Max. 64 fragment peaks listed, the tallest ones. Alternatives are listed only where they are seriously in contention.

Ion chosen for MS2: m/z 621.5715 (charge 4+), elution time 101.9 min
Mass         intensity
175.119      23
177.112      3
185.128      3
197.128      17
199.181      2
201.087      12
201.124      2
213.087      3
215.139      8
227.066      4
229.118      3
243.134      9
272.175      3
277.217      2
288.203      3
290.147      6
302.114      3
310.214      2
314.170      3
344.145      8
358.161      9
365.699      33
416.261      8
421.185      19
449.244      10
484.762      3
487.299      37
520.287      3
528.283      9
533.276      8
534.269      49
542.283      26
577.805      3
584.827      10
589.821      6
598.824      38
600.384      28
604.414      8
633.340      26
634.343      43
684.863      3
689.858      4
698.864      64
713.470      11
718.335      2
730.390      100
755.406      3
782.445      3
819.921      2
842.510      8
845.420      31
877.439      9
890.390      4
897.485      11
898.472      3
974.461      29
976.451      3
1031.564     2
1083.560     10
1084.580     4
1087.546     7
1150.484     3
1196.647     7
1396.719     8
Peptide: RKPATVEDWLAEIEDPVLMDR (0.99)
PTMs: none
Molecular formula: C109H175N29O35S
Theoretical neutral mass: 2482.2526 Da
Precursor mass error: +1.7 ppm
Explained intensity: 80%
Bonds covered: 14 of 20
Protein: Sulfotransferase (Pden_2009, A1B3K7)
Species: Paracoccus denitrificans
Observed mass: 2482.257 Da
Matched peaks: 175.119: y1, 290.147: y2, 421.185: y3, 534.269: y4, 633.340: y5, 730.390: y6, 365.699: y6^2, 845.420: y7, 974.461: y8, 1087.546: y9, 782.445: b7, 897.485: b8, 449.244: b8^2, 1083.560: b9, 542.283: b9^2, 1196.647: b10, 598.824: b10^2, 634.343: b11^2, 1396.719: b12, 698.864: b12^2, 755.406: b13^2, 819.921: b14^2, 877.439: b15^2, 533.276: b9-H2O^2, 589.821: b10-H2O^2, 689.858: b12-H2O^2, 185.128: int LA, 197.128: int PV, 201.087: int AE, 201.124: int TV, 213.087: int DP, 215.139: int EI-CO, 229.118: int VE, 243.134: int EI, 302.114: int DW, 310.214: int PVL, 314.170: int LAE, 344.145: int VED, 358.161: int IED

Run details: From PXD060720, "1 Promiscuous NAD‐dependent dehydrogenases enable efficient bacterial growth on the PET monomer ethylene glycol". This one is from Paracoccus denitrificans SD1. Experimental condition: material: cells. Digested with trypsin. Tandem mass spectra were obtained on Orbitrap Exploris 480 by means of HCD fragmentation.